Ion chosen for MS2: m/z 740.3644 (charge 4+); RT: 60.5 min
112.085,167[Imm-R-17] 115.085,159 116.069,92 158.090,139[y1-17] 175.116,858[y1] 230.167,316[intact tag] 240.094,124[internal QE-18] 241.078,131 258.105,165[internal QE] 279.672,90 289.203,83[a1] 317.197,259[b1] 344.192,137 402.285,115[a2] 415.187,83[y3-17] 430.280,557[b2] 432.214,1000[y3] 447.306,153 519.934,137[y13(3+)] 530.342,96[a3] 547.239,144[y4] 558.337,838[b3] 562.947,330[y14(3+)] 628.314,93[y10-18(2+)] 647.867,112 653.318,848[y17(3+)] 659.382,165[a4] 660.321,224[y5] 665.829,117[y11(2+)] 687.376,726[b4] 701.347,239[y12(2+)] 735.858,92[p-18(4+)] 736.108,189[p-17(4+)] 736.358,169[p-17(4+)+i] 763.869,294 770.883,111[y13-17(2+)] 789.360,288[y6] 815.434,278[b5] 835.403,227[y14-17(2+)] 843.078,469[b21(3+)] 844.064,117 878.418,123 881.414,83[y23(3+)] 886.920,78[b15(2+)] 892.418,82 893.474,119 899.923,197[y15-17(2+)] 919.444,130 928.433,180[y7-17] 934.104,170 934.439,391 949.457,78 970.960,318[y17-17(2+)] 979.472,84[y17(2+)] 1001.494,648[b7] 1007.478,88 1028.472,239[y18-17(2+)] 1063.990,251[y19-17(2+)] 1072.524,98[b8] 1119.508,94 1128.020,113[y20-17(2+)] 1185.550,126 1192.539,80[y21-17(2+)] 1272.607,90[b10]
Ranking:
1) (+229.16)-SLQEQADAAEERAGSLQRELDQER (confidence 99%)
Mods: a TMT 6/10/11-plex tag on the N-terminus
Chemical formula: C117[13C]4H201N38[15N]O47
Cleavages seen: 17 of 23
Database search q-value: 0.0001
From protein: Tropomyosin 1, alpha (Tpm1, E9Q455)
Residues: 16-39
Organism: Mus musculus
Precursor neutral mass: 2957.428 Da
Stretches of unproven order: A6-D7, A9-E10, G14-S15, L16-R18, Q22-E23

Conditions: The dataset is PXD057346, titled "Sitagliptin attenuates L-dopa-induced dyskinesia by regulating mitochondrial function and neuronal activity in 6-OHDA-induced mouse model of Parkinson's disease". Sample organism: Mus musculus. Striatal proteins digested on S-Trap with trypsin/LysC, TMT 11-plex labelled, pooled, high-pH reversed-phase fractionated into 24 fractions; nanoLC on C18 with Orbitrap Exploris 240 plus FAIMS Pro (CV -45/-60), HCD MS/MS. Experimental condition: run type: fraction series; material: striatum; mixed conditions: vehicle + L-dopa and sitagliptin + L-dopa; fraction: fraction 01. Digestion: trypsin. Fragmentation by HCD; spectra measured on Orbitrap Exploris 240.